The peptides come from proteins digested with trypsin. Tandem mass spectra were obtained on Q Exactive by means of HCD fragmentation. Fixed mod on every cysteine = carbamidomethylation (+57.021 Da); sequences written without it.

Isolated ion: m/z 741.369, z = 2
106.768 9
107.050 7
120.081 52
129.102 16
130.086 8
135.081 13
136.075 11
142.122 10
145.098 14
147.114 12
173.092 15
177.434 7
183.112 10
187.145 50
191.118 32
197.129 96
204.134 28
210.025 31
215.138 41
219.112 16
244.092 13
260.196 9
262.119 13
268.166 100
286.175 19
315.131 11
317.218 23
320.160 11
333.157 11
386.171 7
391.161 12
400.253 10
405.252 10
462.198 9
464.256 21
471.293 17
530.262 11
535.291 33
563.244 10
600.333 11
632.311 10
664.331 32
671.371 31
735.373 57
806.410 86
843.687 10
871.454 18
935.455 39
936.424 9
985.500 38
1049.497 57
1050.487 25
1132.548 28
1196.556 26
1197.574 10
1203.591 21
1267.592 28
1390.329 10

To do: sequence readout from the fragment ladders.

The precursor ion (m/z 741.369, charge 2+) has a neutral mass of 1480.723 Da.

The y ions, taken from the C-terminus, build up from water plus a proton (19.018):
y1 147.114: +128.096 = K
y2 204.134: +57.020 = G
y3 317.218: +113.084 = L/I
y4 464.256: +147.038 = M(+15.99)
y5 535.291: +71.035 = A
y6 664.331: +129.040 = E
y7 735.373: +71.042 = A
y8 806.410: +71.037 = A
y9 935.455: +129.045 = E
y10 1049.497: +114.042 = N
y11 1196.556: +147.059 = F
y12 1267.592: +71.036 = A
Remaining mass between the last y ion and MH+: 214.14 = maybe L/I + T; order not shown

b series, reading in from the N-terminus, initial value a proton (1.007):
b2 215.138: +214.131 = maybe L/I + T; order not shown
b3 286.175: +71.037 = A

Reading, N- to C-terminus: [214.131 Da]AFNEAAEAM[Oxidation]LGK (unresolved stretches are given as masses). Leu and Ile weigh the same, so both are written L.

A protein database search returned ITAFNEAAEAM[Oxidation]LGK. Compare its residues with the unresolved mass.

IT weighs 214.132, for the gap of 214.131.
The whole peptide comes to 1480.723 Da, against 1480.723 measured.

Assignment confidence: almost certain
Ion assignments: immonium F = 120.08; y1-H2O = 129.10; y1-NH3 = 130.09; internal TA-CO = 145.10; y1 = 147.11; internal TA = 173.09; a2 = 187.15; internal AF-CO = 191.12; b2-H2O = 197.13; y2 = 204.13; b2 = 215.14; internal AF = 219.11; internal NE = 244.09; internal FN = 262.12; b3-H2O = 268.17; b3 = 286.18; internal NEA = 315.13; y3 = 317.22; internal TAF = 320.16; internal AFN = 333.16; internal FNE = 391.16; y4-CH4SO = 400.25; internal AFNE = 462.20; y4 = 464.26; y5-CH4SO = 471.29; b5-NH3 = 530.26; y5 = 535.29; y6-CH4SO = 600.33; y6 = 664.33; y7-CH4SO = 671.37; y7 = 735.37; y8 = 806.41; y9-CH4SO = 871.45; y9 = 935.46; y10-CH4SO = 985.50; y10 = 1049.50; y11 = 1196.56; y12 = 1267.59